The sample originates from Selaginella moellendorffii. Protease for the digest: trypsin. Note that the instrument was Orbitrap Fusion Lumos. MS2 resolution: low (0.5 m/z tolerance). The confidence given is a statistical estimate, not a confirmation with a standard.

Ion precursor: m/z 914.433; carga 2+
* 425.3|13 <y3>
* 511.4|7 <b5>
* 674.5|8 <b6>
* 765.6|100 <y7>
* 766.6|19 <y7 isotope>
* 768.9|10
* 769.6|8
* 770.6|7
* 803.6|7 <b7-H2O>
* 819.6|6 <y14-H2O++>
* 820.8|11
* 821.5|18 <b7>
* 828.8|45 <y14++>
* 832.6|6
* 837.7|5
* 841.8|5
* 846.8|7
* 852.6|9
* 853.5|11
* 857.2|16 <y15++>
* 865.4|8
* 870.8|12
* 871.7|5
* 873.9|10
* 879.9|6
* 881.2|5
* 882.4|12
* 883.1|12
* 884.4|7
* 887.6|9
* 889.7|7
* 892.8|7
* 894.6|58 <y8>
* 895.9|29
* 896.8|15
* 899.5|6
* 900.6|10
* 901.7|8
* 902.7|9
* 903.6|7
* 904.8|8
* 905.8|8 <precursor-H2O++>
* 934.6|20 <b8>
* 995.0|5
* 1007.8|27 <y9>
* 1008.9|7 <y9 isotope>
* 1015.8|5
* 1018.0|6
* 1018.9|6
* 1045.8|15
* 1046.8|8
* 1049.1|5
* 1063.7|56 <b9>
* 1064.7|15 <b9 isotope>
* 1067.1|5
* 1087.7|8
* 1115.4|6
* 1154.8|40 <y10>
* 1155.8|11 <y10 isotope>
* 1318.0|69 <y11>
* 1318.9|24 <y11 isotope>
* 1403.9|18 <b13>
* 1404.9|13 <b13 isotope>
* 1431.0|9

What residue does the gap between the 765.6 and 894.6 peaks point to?
The residue matching the gap of 129.0 is glutamate (E), residue mass 129.0.

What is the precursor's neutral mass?
M = (m/z − 1.00728) × 2 = 1826.851 Da.

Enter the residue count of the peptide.
16 residues.

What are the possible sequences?
DGPQLYM(ox)IEPSGVSYR
Confidence in the match: 0.99